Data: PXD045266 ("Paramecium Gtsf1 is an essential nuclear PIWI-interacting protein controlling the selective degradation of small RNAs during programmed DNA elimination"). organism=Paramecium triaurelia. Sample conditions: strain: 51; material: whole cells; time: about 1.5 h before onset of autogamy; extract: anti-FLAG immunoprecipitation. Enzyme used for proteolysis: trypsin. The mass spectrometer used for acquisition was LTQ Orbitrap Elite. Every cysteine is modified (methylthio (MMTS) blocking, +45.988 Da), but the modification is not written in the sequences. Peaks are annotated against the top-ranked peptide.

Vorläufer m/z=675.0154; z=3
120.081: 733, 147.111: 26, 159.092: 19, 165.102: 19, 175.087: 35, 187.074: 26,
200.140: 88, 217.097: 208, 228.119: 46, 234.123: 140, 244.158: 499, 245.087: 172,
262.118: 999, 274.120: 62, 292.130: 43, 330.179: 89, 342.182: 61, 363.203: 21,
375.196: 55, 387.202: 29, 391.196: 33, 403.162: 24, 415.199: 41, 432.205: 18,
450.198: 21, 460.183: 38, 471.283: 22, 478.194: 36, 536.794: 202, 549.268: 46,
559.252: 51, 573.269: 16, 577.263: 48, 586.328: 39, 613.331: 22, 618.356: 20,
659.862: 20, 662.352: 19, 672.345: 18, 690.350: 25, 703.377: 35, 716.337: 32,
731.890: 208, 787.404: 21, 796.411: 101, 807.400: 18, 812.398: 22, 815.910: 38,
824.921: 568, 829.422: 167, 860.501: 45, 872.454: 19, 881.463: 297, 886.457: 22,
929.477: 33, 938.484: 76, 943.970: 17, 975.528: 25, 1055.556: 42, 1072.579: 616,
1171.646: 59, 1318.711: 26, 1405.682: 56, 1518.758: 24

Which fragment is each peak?
120.081 → imm. F
147.111 → y1
234.123 → a2
262.118 → b2
274.120 → internal GSF-18
292.130 → internal GSF
391.196 → internal GSFV
415.199 → b4-17
536.794 → y9^2
586.328 → y10^2
618.356 → y5
659.862 → y11^2
703.377 → y12^2
716.337 → internal PDKNFN
731.890 → y13^2
787.404 → y14-18^2
796.411 → y14^2
815.910 → y15-18^2
824.921 → y15^2
860.501 → y7
872.454 → y16-18^2
881.463 → y16^2
929.477 → y17-18^2
938.484 → y17^2
975.528 → y8
1055.556 → y9-17
1072.579 → y9
1171.646 → y10
1318.711 → y11
1405.682 → b13

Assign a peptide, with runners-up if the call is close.
FNIGEGSFVPDKNFNLPK [high]

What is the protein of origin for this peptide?
Uncharacterized protein (POCTA_138.1.T0090058, A0A8S1SCR8, Paramecium octaurelia), residues 2384 to 2401.

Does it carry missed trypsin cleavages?
No cut occurred after K12, so the count is 1.